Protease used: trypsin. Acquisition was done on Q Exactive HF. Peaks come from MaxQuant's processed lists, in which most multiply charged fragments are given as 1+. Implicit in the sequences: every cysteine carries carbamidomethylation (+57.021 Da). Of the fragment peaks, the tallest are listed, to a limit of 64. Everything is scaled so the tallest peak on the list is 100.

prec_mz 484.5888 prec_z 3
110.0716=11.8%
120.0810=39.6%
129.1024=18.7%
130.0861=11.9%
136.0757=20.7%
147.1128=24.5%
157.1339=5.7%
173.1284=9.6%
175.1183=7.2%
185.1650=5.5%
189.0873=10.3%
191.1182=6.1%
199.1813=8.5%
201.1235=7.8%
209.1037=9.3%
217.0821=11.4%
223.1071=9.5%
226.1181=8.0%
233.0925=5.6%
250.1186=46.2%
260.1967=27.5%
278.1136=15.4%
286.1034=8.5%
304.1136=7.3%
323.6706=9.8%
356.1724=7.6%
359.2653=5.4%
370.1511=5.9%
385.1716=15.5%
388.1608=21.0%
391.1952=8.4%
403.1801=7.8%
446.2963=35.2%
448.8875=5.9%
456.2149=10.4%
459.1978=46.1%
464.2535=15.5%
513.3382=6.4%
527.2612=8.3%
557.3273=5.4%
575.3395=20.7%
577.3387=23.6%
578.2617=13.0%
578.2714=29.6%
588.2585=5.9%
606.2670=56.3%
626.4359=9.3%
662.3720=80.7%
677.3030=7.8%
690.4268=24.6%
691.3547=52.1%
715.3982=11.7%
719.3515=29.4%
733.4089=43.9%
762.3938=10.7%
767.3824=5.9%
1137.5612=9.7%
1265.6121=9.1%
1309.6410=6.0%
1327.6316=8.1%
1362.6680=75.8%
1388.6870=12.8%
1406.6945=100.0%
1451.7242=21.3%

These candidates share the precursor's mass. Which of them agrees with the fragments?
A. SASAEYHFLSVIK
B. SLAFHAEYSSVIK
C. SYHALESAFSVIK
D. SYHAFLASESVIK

Option D, SYHAFLASESVIK.

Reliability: 0.99
Peak identities: y6 (662.3720); b5 (606.2670); a6 (691.3547); b4 (459.1978); y7 (733.4089); imm(F) (120.0810); y4 (446.2963); a5 (578.2714); b6 (719.3515); y2 (260.1967); y1 (147.1128); b3 (388.1608); imm(Y) (136.0757); y5 (575.3395); y1-H2O (129.1024); y1-NH3 (130.0861); imm(H) (110.0716); y7-H2O (715.3982); SE internal (217.0821); SE-CO internal (189.0873); a2 (223.1071); HA internal (209.1037); SES-H2O internal (286.1034); SESV internal (403.1801); HAF internal (356.1724); SES internal (304.1136); b3-H2O (370.1511); b5-H2O (588.2585); b2-H2O (233.0925); y5-H2O (557.3273); y3 (359.2653)